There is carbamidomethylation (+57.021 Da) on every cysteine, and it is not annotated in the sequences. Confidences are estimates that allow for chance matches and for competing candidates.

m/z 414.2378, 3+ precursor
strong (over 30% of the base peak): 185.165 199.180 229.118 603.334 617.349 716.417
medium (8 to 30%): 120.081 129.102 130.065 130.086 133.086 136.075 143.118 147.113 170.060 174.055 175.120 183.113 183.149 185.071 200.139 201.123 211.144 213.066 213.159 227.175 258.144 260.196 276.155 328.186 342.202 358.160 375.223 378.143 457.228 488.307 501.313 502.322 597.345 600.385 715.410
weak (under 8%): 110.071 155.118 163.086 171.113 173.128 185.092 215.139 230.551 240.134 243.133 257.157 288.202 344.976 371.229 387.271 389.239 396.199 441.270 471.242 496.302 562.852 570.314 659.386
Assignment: NITTTITALHR
Estimated probability: 0.60
Runners-up: IDLVPREAAEK (confidence 0.10)
The evidence is split between these peptides.
Observed mass: 1239.692 Da
Assigned peaks (first sequence):
175.120: y1
496.302: y4
597.345: y5
200.139: a2
110.071: imm H

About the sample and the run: The specimen is from Arabidopsis thaliana. Conditions of this sample: material: anthers; time: flower stage 12-15; genotype: QQS overexpression (35S:QQS-GFP); extract: anti-GFP immunoprecipitation. Proteins were cut into peptides with trypsin. The instrument was LTQ, and the fragmentation method was HCD.